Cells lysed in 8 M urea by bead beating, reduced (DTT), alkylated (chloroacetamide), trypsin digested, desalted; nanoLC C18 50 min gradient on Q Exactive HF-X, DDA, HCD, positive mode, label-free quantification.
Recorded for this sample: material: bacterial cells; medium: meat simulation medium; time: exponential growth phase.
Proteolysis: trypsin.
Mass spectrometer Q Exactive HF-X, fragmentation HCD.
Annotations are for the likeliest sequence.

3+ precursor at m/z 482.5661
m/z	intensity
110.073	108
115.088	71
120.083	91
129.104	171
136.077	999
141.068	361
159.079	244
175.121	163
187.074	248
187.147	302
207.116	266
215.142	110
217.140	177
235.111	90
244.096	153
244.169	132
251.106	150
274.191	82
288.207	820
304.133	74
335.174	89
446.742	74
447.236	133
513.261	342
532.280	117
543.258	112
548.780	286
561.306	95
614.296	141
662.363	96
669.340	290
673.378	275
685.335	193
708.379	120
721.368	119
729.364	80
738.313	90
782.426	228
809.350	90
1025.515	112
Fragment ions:
110.07 H immonium
136.08 Y immonium
159.08 a(2)
175.12 y(1)
187.07 b(2)
207.12 internal-YA-CO
235.11 internal-YA
244.10 internal-N(+0.98)Q
288.21 y(2)
335.17 y(5) 2+
446.74 y(7)-H2O 2+
447.24 y(7)-NH3 2+
513.26 y(8) 2+
532.28 y(4)
548.78 y(9) 2+
669.34 y(5)
782.43 y(6)
1025.52 y(8)
Top candidate: ADYAN(+0.98)QLHEDLR
Certainty: strong
Other contenders: ADYANQ(+0.98)LHEDLR [very weak]
The site of the modification is ambiguous.
PTMs: deamidation on N5
Formula: C61H92N18O23
Calculated mass: 1444.6583 Da
Precursor error: +12.6 ppm
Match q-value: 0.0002
Protein match: Small ribosomal subunit protein uS3 (rpsC, A0AB35G0I9)
Protein positions: 27-38
Observed mass: 1444.676 Da
Residues whose order the peaks leave open: A1-D2, N5-Q6, E9-D10